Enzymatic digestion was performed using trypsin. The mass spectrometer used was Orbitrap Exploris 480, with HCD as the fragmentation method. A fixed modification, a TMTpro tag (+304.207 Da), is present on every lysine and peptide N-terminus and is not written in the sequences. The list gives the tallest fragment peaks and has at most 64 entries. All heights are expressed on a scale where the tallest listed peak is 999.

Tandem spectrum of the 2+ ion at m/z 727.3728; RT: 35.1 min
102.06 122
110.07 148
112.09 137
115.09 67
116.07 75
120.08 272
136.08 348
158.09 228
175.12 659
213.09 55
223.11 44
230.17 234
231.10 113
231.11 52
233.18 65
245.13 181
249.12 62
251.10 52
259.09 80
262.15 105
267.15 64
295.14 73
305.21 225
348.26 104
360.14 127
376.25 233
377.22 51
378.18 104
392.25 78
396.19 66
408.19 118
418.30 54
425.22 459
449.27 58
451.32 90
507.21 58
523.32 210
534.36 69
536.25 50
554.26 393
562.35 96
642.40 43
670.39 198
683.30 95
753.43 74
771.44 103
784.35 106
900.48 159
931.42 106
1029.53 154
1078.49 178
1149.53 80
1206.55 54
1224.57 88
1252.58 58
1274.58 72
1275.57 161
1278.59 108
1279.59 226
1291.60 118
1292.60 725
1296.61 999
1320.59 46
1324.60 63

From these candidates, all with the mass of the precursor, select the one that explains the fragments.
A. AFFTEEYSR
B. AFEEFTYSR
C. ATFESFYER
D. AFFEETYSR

Chosen: A (AFFTEEYSR).

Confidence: almost certain, 99%
Fragment annotation:
immonium E	102.06
immonium R-NH3	112.09
immonium F	120.08
immonium Y	136.08
y1-NH3	158.09
y1	175.12
internal TE-H2O	213.09
internal YS-CO	223.11
internal TE	231.10
internal FT-H2O	231.11
y2-NH3	245.13
internal FT	249.12
internal YS	251.10
internal EE	259.09
y2	262.15
internal FF-CO	267.15
internal FF	295.14
cleaved tag	305.21
a1	348.26
internal TEE	360.14
b1	376.25
internal FFT-H2O	378.18
internal FFT	396.19
y3-NH3	408.19
y3	425.22
internal FTEE	507.21
b2	523.32
y4-H2O	536.25
y4	554.26
a3	642.40
b3	670.39
y5	683.30
b4-H2O	753.43
b4	771.44
y6	784.35
b5	900.48
y7	931.42
b6	1029.53
y8	1078.49